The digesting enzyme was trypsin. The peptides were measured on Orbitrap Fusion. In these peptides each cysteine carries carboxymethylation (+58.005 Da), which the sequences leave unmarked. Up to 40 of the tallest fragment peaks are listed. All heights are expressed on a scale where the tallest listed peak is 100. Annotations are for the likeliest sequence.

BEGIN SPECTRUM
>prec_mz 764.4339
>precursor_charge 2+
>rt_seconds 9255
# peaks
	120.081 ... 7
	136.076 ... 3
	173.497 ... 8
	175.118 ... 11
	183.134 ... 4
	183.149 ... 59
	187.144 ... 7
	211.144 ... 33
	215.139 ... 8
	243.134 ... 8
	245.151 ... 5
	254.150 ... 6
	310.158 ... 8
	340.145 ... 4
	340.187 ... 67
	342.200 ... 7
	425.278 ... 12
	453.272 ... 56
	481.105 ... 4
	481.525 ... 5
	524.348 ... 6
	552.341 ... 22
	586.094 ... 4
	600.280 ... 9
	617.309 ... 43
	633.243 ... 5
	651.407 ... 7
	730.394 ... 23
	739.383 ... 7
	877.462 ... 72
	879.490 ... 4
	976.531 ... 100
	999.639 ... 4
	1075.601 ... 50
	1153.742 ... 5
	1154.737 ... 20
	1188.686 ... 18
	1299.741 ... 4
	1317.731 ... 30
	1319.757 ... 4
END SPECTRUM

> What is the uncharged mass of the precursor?
In daltons, 1526.853, from (m/z − 1.00728) × 2.

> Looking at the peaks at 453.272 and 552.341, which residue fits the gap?
Delta = 99.069; match: valine (V) (residue mass 99.068).

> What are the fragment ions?
976.531 -> y8, 877.462 -> y7, 340.187 -> b3, 183.149 -> a2, 453.272 -> b4, 1075.601 -> y9, 617.309 -> y5, 211.144 -> b2, 1317.731 -> y11, 730.394 -> y6, 552.341 -> b5, 1188.686 -> y10, 425.278 -> a4, 175.118 -> y1, 600.280 -> y5-NH3, 243.134 -> int. IE, 215.139 -> int. IE-CO, 342.200 -> int. ELV, 651.407 -> b6, 120.081 -> immonium F, 524.348 -> a5

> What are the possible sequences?
PIELVVFLPALCR
Posterior probability: 99%

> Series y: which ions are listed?
y1, y5, y6, y7, y8, y9, y10 and y11.

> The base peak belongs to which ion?
The identity of the m/z 976.531 peak is y8: the last 8 residues (VFLPALCR), charge 1+.